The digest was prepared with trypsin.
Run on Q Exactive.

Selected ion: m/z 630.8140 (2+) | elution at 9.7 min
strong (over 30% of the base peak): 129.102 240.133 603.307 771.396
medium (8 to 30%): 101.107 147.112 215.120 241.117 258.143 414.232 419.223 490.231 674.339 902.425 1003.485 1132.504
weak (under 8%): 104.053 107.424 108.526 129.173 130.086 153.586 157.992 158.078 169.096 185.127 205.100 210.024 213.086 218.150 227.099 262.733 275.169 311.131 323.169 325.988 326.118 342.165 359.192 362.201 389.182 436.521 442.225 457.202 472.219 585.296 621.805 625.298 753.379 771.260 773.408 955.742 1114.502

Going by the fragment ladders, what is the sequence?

A precursor at m/z 630.8140 with charge 2+ means a neutral mass of 1259.613 Da.

y series, read from the C-terminus, starting from water plus a proton (19.018):
y1 147.112: +128.094 = K
y2 218.150: +71.038 = A
y3 275.169: +57.019 = G
y4 362.201: +87.032 = S
y5 419.223: +57.022 = G
y7 603.307: +184.084 = possibly P + S (order not shown)
y8 674.339: +71.032 = A
y9 771.396: +97.057 = P
y11 1003.485: +232.089 = possibly M + T (order not shown)
Delta (MH+ - last y): 257.14 = possibly A + W, or E + K, or R + T (order not shown)

b ions read from the N-terminal end; the starting point is a proton (1.007):
b2 258.143: +257.136 = possibly A + W, or E + K, or R + T (order not shown)
b3 359.192: +101.049 = T
b4 490.231: +131.039 = M

Together the steps give <gap 257.136>TMPA<gap 184.084>GSGAK, with each open stretch written as its mass.

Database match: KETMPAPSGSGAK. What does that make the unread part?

257.136: KE, 257.138 by calculation
184.084: PS, 184.085 by calculation
The peptide's calculated mass is 1259.618 Da.

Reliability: very strong, 99%
Fragment annotation: 129.102 -> y1-H2O | 771.396 -> y9 | 603.307 -> y7 | 240.133 -> b2-H2O | 258.143 -> b2 | 1003.485 -> y11 | 147.112 -> y1 | 101.107 -> a1 | 241.117 -> b2-NH3 | 419.223 -> y5 | 490.231 -> b4 | 674.339 -> y8 | 457.202 -> PSGSGA internal | 585.296 -> y7-H2O | 275.169 -> y3 | 362.201 -> y4 | 130.086 -> y1-NH3 | 472.219 -> b4-H2O | 359.192 -> b3 | 342.165 -> b3-NH3 | 104.053 -> immonium M | 753.379 -> y9-H2O | 621.805 -> p-H2O++ | 169.096 -> PA internal | 218.150 -> y2